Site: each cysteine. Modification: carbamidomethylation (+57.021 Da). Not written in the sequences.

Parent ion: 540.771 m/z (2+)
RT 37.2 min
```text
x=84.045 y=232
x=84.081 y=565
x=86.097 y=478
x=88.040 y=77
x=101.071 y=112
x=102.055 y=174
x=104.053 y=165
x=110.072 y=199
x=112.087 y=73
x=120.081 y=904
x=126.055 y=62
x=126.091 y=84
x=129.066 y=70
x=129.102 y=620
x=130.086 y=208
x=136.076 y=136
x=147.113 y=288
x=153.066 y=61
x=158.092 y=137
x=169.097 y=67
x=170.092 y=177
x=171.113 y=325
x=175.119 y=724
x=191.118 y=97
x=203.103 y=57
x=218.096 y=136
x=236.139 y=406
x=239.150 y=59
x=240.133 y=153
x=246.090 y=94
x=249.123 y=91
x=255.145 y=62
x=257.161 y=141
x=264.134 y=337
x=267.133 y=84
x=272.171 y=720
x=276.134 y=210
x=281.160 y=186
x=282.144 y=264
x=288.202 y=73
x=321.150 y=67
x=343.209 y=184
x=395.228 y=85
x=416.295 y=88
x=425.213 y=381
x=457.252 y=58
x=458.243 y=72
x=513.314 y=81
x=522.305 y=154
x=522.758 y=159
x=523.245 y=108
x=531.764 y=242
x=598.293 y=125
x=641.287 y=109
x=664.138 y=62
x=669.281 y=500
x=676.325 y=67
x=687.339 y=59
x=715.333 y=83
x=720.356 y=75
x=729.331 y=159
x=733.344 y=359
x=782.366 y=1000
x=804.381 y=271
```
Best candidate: [Acetyl]-QKLEDSYR (85%) / QK[Acetyl]LEDSYR (5%)
Modifications: acetylation on the N-terminus; Formula: C46H73N13O17; Matched intensity: 40%; Cleavages seen: 4 of 7; Protein's organism: Mus musculus; Residues whose order the peaks leave open: Q1-K2, E4-D5, S6-Y7
Peak assignments for the leading candidate:
782.366	y6
175.119	y1
84.081	K-NH3 immonium
669.281	y5
86.097	L/I immonium
425.213	y3
282.144	b2-NH3
531.764	precursor-H2O++
84.045	E-H2O immonium
281.160	b2-H2O
102.055	E immonium
158.092	y1-NH3
136.076	Y immonium
101.071	Q immonium
395.228	b3-NH3
88.040	D immonium
112.087	R-NH3 immonium
321.150	y2-NH3

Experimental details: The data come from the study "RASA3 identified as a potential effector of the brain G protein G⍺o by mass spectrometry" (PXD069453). The sample derives from Mus musculus. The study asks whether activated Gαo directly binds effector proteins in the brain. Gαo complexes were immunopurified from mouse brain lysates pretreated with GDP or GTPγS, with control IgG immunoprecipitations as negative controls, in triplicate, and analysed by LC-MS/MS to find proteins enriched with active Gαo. The sample: material: whole brain lysate immunoprecipitate; treatment: control IgG IP; extract: gel plug in-gel tryptic digest. Protease: trypsin. Which instrument? Q Exactive Plus.